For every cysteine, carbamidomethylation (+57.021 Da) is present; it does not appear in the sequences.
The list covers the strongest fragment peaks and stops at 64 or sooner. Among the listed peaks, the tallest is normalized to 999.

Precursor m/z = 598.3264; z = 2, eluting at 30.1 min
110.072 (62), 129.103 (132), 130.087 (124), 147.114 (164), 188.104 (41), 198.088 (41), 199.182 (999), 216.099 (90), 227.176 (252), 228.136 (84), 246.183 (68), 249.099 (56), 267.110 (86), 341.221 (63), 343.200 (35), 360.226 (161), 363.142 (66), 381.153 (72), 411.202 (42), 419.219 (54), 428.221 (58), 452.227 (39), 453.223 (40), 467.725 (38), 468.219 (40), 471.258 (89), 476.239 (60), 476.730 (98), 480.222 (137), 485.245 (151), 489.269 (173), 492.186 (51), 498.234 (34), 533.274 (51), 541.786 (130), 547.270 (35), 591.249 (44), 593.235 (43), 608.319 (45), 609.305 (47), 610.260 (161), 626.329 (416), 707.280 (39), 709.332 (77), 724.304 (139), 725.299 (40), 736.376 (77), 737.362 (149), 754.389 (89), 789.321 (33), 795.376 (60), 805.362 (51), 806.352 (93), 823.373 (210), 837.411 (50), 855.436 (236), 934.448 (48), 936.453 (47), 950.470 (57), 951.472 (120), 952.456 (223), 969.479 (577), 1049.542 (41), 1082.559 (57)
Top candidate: IINTQHENVK
Probability: 0.99
Modifications: none | Molecular formula: C51H86N16O17 | Calculated monoisotopic mass: 1194.6357 Da | Error: +2.1 ppm | Explained intensity: 80% | Protein match: Glycerol-3-phosphate dehydrogenase [NAD(+)], cytoplasmic (GPD1, P21695) | Location: 53-62 | Measured neutral mass: 1194.638 Da | Residues the ladder does not order: none
Interpreted peaks:
110.072 62 immonium H
129.103 132 y1-18
130.087 124 y1-17
147.114 164 y1
188.104 41 NT-28 internal
198.088 41 NT-18 internal
199.182 999 a2
216.099 90 NT internal
227.176 252 b2
228.136 84 IN internal
246.183 68 y2
249.099 56 HE-18 internal
267.110 86 HE internal
341.221 63 b3
343.200 35 y3-17
360.226 161 y3
363.142 66 HEN-18 internal
381.153 72 HEN internal
411.202 42 unassigned
419.219 54 y7-18^2
428.221 58 y7^2
452.227 39 unassigned
453.223 40 unassigned
467.725 38 unassigned
468.219 40 unassigned
471.258 89 y4-18
476.239 60 y8-18^2
476.730 98 y8-17^2
480.222 137 HENV internal
485.245 151 y8^2
489.269 173 y4
492.186 51 unassigned
498.234 34 unassigned
533.274 51 y9-17^2
541.786 130 y9^2
547.270 35 unassigned
591.249 44 unassigned
593.235 43 unassigned
608.319 45 y5-18
609.305 47 y5-17
610.260 161 unassigned
626.329 416 y5
707.280 39 unassigned
709.332 77 unassigned
724.304 139 unassigned
725.299 40 unassigned
736.376 77 y6-18
737.362 149 y6-17
754.389 89 y6
789.321 33 unassigned
795.376 60 unassigned
805.362 51 unassigned
806.352 93 unassigned
823.373 210 unassigned
837.411 50 unassigned
855.436 236 y7
934.448 48 unassigned
936.453 47 unassigned
950.470 57 b8
951.472 120 y8-18
952.456 223 y8-17
969.479 577 y8
1049.542 41 b9
1082.559 57 y9

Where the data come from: This one is from Homo sapiens. Fragmentation was done with HCD.